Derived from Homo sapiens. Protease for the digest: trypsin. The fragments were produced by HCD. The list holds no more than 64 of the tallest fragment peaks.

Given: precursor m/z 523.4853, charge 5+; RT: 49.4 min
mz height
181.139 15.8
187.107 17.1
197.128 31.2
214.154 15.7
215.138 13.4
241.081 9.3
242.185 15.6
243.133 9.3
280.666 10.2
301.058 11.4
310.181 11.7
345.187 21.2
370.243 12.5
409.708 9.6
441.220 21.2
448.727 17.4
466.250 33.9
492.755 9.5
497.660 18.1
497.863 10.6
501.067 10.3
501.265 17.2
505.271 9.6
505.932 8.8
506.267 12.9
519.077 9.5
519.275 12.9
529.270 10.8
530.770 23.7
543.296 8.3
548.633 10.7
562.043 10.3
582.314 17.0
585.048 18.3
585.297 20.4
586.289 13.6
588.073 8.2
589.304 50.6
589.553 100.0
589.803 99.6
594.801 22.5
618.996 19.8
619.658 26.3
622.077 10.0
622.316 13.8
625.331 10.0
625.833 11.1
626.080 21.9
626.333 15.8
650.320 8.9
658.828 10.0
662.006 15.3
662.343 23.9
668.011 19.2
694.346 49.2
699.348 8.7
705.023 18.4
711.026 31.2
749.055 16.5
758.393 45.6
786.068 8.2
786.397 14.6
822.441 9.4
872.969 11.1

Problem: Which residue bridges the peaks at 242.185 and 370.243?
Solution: Between the peaks lies a gap of 128.058, matching glutamine (Q), for which the residue mass is 128.059.

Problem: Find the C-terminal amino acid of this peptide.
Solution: R, arginine.

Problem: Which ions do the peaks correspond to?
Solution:
- b2, 242.185
- y4^2, 280.666
- y5^2, 345.187
- b3, 370.243
- y6^2, 409.708
- y7^2, 466.250
- y12^3, 505.932
- y12^3 isotope, 506.267
- y8^2, 530.770
- y4-17, 543.296
- y13^3, 548.633
- y14^3, 582.314
- y9-17^2, 586.289
- y9^2, 594.801
- y10-17^2, 650.320
- y10^2, 658.828
- y16^3, 668.011
- y11^2, 694.346
- y17^3, 711.026
- y12^2, 758.393
- y13^2, 822.441
- y14^2, 872.969

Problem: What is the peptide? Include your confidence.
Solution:
#1 LKQIEEQTKKAQQELEEQTRR: 99%